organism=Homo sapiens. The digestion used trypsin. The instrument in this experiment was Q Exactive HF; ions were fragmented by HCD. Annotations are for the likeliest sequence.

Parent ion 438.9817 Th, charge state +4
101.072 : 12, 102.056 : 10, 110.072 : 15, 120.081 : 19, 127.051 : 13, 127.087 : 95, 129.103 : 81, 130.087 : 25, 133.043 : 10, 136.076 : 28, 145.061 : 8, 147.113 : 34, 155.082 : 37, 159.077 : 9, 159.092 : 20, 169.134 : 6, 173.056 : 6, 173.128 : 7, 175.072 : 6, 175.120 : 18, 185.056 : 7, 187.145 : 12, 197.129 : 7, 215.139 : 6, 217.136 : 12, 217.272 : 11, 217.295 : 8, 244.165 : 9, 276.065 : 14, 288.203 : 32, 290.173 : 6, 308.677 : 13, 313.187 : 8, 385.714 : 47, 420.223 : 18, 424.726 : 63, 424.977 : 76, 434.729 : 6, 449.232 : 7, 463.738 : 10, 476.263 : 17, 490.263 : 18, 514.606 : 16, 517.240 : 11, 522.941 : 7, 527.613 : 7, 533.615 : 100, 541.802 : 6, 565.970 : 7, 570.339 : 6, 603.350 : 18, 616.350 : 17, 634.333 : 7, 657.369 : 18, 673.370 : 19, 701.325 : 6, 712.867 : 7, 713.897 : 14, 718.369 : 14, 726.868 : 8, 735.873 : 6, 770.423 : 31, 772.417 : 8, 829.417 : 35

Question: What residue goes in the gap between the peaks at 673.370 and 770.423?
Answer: For a gap of 97.053, the match is proline (P), with residue mass 97.053.

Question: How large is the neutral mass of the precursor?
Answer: 1751.898 Da, obtained as 4 × (m/z − 1.00728).

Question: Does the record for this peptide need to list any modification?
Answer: No modification to report.

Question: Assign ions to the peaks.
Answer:
147.113 y1 +K
420.223 y3 +SW
616.350 y5 +PV
308.677 y5++
673.370 y6 +G
770.423 y7 +P
385.714 y7++
541.802 y10++ +PSK
713.897 y13++ +STR
476.263 y13+++
514.606 y14+++ +D
533.615 y15+++ +G
565.970 y16+++ +P
424.726 y16++++
155.082 b2 +GP
129.103 y1-H2O
130.087 y1-NH3
127.087 a2
434.729 precursor-NH3++++
145.061 int. GD-CO
169.134 int. PV-CO
173.056 int. GD
197.129 int. PV
313.187 int. PSK
159.092 Imm-W
424.977 y16++++ M+1

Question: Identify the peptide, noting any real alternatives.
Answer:
- GPGDSTRPSKPGPVSWK, near certain